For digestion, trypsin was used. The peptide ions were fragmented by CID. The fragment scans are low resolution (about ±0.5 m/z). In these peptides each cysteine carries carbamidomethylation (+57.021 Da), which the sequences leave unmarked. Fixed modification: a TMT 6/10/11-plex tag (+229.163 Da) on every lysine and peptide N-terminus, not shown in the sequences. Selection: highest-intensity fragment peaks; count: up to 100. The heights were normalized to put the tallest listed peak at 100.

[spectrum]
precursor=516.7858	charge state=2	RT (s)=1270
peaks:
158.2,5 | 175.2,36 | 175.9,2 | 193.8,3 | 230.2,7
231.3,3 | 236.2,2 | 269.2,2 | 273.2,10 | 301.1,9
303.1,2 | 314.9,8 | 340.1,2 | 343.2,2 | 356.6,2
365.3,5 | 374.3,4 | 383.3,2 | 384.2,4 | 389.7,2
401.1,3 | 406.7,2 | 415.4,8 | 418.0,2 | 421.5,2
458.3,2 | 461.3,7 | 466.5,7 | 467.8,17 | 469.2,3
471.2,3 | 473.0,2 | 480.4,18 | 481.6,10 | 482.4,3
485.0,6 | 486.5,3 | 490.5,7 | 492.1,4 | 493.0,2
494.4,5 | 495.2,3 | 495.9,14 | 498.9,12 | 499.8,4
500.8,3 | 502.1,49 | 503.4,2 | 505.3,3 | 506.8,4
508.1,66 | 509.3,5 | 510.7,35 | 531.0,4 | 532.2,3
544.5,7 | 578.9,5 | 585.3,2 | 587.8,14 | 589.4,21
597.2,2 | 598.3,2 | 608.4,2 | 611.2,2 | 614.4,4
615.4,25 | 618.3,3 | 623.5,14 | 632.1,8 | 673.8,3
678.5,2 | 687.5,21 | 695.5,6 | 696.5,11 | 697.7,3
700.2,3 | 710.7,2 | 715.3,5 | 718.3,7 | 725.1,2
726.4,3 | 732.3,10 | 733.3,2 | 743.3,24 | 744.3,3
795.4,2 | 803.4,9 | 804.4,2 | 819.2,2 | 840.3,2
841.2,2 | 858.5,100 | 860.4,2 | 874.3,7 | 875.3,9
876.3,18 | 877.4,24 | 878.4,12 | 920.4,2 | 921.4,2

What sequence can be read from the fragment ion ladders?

With m/z 516.7858 and charge 2+, the precursor has a neutral mass of 1031.557 Da.

Starting from water plus a proton (19.018), the y series reads from the C-terminus:
y1 175.2: +156.2 = R
y(n) 618.3: +443.1 = a gap that this step does not resolve
y(n) 732.3: +114.0 = N
From: last y ion; to: whole peptide (MH+); difference: 300.3 = A with the terminal +229.16

b ladder as read from the N-terminus, with a proton (1.007) as the base:
b1 301.1: +300.1 = A with the terminal +229.16
b2 415.4: +114.3 = N
b3 502.1: +86.7 = S
b4 615.4: +113.3 = L/I
b5 743.3: +127.9 = Q
b6 858.5: +115.2 = D
MH+ - H2O - last b ion: 156.1 = R

ANSLQDR is the matched peptide, and its calculated mass is 1031.556 Da. Telling L from I takes more than these masses.

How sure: firm
Annotation: y(1) +R = 175.2, y(5) = 618.3, y(6) +N = 732.3, b(1) +A = 301.1, b(2) +N = 415.4, b(3) +S = 502.1, b(4) +L = 615.4, b(5) +Q = 743.3, b(6) +D = 858.5, y(3)-NH3 = 401.1, b(4)-H2O = 597.2, b(5)-NH3 = 726.4, b(6)-H2O = 840.3, a(1) = 273.2, precursor-H2O^2 = 508.1, y(6)+i = 733.3, b(5)+i = 744.3